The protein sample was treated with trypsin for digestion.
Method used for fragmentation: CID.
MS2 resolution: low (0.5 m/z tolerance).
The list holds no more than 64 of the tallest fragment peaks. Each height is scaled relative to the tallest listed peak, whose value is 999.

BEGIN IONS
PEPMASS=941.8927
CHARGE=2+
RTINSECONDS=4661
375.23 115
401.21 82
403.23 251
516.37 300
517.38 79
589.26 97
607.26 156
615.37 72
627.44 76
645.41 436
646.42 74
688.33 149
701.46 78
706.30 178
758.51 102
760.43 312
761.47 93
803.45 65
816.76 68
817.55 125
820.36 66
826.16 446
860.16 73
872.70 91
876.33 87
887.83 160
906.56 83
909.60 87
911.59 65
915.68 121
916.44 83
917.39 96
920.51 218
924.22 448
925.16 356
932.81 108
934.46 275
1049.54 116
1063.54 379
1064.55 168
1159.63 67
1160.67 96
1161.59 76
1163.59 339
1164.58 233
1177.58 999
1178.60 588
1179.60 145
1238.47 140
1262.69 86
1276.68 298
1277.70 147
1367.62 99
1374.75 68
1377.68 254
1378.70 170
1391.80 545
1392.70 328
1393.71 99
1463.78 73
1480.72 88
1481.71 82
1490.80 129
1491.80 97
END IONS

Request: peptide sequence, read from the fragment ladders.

At charge 2+, a precursor m/z of 941.8927 gives a neutral mass of 1881.771 Da.

The y ladder begins at 19.018 (water plus a proton) and is read from the C-terminus:
y 403.23: +384.21 = unidentified residues
y 516.37: +113.14 = L/I
y 645.41: +129.04 = E
y 760.43: +115.02 = D
y 934.46: +174.03 = maybe S + S
y 1063.54: +129.08 = E
y 1177.58: +114.04 = N
y 1276.68: +99.10 = V
y 1391.80: +115.12 = D
y 1490.80: +99.00 = V
MH+ - last y ion: 391.98 = unidentified residues

b ions: N-terminus first, starting mass one proton (1.007):
b 607.26: +606.25 = unidentified residues
b 706.30: +99.04 = V
b 820.36: +114.06 = N
b 1238.47: +418.11 = unidentified residues
b 1367.62: +129.15 = E
b 1480.72: +113.10 = L/I
Whole peptide (MH+, less water) minus the last b ion: 384.05 = unidentified residues

Combined: <391.98>VDVNE<174.03>DEL<384.21>. These steps give only the mass of each gap. Read L as L or I.

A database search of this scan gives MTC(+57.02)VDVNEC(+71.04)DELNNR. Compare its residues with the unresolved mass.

The gap of 391.98 is MTC(+57.02), calculated 392.119.
The gap of 174.03 is C(+71.04), calculated 174.046.
The gap of 384.21 is NNR, calculated 384.187.
Total: 1881.766 Da calculated, 1881.771 Da from the precursor.

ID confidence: 90%
Identified fragments: 375.23 = b3-H2O+, 403.23 = y3+, 516.37 = y4+, 517.38 = y4+ 13C, 589.26 = b5-H2O+, 607.26 = b5+, 627.44 = y5-H2O+, 645.41 = y5+, 646.42 = y5+ 13C, 688.33 = b6-H2O+, 706.30 = b6+, 760.43 = y6+, 761.47 = y6+ 13C, 803.45 = b7-NH3+, 820.36 = b7+, 826.16 = y13++, 932.81 = parent-H2O++, 934.46 = y7+, 1063.54 = y8+, 1064.55 = y8+ 13C, 1159.63 = y9-H2O+, 1177.58 = y9+, 1178.60 = y9+ 13C, 1238.47 = b10+, 1276.68 = y10+, 1277.70 = y10+ 13C, 1367.62 = b11+, 1374.75 = y11-NH3+, 1391.80 = y11+, 1392.70 = y11+ 13C, 1463.78 = b12-NH3+, 1480.72 = b12+, 1481.71 = b12+ 13C, 1490.80 = y12+, 1491.80 = y12+ 13C